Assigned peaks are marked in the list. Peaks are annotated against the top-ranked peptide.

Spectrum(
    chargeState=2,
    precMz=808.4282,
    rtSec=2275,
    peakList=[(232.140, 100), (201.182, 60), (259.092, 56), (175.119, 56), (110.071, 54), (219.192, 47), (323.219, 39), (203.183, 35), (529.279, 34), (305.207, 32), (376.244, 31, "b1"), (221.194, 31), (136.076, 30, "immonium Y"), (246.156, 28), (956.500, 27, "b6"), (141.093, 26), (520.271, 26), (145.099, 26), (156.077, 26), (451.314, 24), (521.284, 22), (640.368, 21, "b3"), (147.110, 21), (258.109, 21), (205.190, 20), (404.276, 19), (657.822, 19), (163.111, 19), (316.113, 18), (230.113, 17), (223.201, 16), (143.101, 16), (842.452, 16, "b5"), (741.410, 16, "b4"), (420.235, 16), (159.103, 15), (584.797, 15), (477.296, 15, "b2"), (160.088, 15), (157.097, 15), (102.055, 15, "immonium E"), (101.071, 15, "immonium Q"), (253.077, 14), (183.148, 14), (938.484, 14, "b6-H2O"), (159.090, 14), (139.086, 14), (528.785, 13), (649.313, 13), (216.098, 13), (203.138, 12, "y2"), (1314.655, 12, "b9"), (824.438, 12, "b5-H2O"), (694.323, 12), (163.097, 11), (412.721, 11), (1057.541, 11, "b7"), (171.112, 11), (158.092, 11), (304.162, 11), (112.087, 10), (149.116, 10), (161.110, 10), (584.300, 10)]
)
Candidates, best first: {"(itraq8)-ATYTTNTQEVAL": 0.99}
PTMs: an iTRAQ 8-plex tag on the N-terminus | Molecular formula: C63[13C]7H114N17[15N]O25 | Matched intensity: 17% | Bond coverage: 9 of 11 | From protein: Putative basement membrane-specific heparan sulfate proteoglycan core protein isoform X11 (C7M84_005268, A0A3R7SUV3) | Location: 168-179 | Organism: Penaeus vannamei | Precursor neutral mass: 1614.842 Da

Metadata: Organism: Penaeus vannamei. Sample conditions: material: hepatopancreas; treatment: white spot syndrome virus infection; time: 12 h post infection. The proteins underwent trypsin digestion. Instrument of acquisition: Q Exactive HF.